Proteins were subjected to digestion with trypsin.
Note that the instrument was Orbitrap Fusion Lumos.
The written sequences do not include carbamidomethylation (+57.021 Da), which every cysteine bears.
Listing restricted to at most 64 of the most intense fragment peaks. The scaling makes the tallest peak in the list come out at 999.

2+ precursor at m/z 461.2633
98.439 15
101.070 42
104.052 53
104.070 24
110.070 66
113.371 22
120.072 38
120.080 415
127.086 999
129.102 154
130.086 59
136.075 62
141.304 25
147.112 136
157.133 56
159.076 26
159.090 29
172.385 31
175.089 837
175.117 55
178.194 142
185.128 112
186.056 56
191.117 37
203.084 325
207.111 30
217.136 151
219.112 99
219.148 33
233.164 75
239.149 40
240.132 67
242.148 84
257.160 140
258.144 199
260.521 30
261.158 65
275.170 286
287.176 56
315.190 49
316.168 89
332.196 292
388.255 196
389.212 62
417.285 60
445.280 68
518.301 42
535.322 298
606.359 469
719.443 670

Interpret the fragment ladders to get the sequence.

The precursor, m/z 461.2633 with charge state 2+, has neutral mass 920.512 Da.

Reading from the C-terminal end, the y series starts at water plus a proton (19.018):
y1 147.112: +128.094 = K
y2 275.170: +128.058 = Q
y3 388.255: +113.085 = L/I
y4 535.322: +147.067 = F
y5 606.359: +71.037 = A
y6 719.443: +113.084 = L/I
Gap from the last y ion to MH+: 202.08 = possibly A + M, or D + S, or T + T (order not shown)

Start at 1.007 (a proton) and follow the b series from the N-terminus:
b2 203.084: +202.077 = possibly A + M, or D + S, or T + T (order not shown)
b3 316.168: +113.084 = L/I

These steps get as far as <gap 202.077>LAFLQK, leaving the gaps open. Each L may be isoleucine.

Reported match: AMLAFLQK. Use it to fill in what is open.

The gap of 202.077 is AM, calculated 202.078.
Calculated mass 920.515 Da; observed 920.512 Da.

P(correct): 99%
Fragment assignments: immonium Q at 101.070 | immonium M at 104.052 | immonium F at 120.080 | y1-H2O at 129.102 | y1-NH3 at 130.086 | y1 at 147.112 | internal LA-CO at 157.133 | a2 at 175.089 | internal LA at 185.128 | internal AF-CO at 191.117 | b2 at 203.084 | internal AF at 219.112 | internal FL-CO at 233.164 | internal LQ at 242.148 | y2-H2O at 257.160 | y2-NH3 at 258.144 | internal FL at 261.158 | y2 at 275.170 | b3 at 316.168 | internal LAF at 332.196 | y3 at 388.255 | internal LAFL at 445.280 | y4-NH3 at 518.301 | y4 at 535.322 | y5 at 606.359 | y6 at 719.443